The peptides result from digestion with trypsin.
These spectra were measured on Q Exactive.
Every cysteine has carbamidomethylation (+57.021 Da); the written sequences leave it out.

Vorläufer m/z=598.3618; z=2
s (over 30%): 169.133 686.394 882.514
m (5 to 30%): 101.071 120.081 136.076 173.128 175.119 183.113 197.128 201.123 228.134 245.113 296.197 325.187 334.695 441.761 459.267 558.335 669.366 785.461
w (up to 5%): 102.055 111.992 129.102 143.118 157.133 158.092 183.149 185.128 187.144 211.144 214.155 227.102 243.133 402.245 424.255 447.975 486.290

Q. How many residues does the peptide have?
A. Peptide length = 12 residues.

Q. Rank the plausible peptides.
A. LSIPVQVGGGLR [near certain]

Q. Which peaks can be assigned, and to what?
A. y1 = 175.119, y4 = 402.245, y5 = 459.267, y6 = 558.335, y7 = 686.394, y8 = 785.461, y9 = 882.514, y9(2+) = 441.761, b2 = 201.123, y1-NH3 = 158.092, y7-NH3 = 669.366, b2-H2O = 183.113, b3-H2O = 296.197, a2 = 173.128, internal PV-CO = 169.133, internal IP-CO = 183.149, internal PV = 197.128, internal IP = 211.144, internal VQ = 228.134, internal PVQ = 325.187, internal PVQV = 424.255, imm(Q) = 101.071

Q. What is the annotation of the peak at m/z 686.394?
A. Ion: y7. m/z: 686.394. Corresponds to the last 7 residues (QVGGGLR), charge 1+.